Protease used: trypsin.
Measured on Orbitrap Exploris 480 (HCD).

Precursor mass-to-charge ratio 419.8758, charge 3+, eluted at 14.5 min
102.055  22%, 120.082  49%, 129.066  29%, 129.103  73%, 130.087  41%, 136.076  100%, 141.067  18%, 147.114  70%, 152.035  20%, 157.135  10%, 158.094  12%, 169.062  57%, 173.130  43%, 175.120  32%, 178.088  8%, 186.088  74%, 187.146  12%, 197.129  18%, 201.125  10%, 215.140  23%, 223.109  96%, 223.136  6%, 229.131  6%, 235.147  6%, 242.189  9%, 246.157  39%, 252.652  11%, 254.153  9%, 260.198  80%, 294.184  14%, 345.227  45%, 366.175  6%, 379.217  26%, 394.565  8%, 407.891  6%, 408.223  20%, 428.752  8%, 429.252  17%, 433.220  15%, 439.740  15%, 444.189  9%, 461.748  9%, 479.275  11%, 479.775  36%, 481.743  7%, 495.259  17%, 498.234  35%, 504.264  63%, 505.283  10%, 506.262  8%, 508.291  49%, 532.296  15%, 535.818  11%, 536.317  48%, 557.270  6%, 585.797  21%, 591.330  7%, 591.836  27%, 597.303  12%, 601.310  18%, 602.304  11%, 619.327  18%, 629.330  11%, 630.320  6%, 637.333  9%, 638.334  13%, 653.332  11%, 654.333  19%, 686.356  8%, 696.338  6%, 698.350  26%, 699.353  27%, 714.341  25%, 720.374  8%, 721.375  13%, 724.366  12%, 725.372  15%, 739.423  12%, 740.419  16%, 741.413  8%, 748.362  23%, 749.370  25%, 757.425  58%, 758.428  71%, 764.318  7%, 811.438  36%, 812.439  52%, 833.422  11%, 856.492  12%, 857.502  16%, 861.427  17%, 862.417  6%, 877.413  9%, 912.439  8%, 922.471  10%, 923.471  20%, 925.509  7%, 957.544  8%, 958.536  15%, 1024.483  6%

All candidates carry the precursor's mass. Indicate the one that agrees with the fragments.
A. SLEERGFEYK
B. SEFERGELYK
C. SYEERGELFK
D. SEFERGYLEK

C = SYEERGELFK. Tally of matched b and y ions: 3 for A, 2 for B, 6 for C and 2 for D.

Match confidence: almost certain
Assigned peaks:
147.114,y1
294.184,y2
536.317,y4
439.740,y7++
504.264,y8++
585.797,y9++
129.103,y1-H2O
130.087,y1-NH3
495.259,y8-H2O++
223.109,a2
102.055,imm E
120.082,imm F
136.076,imm Y
Probably mixed in: FREVSEYVAR/3 at m/z 419.22, with y1 175.120, y2 246.157, y3 345.227, b3 433.220, y4 508.291, b5 619.327, y5 637.333, y6 724.366, b6 748.362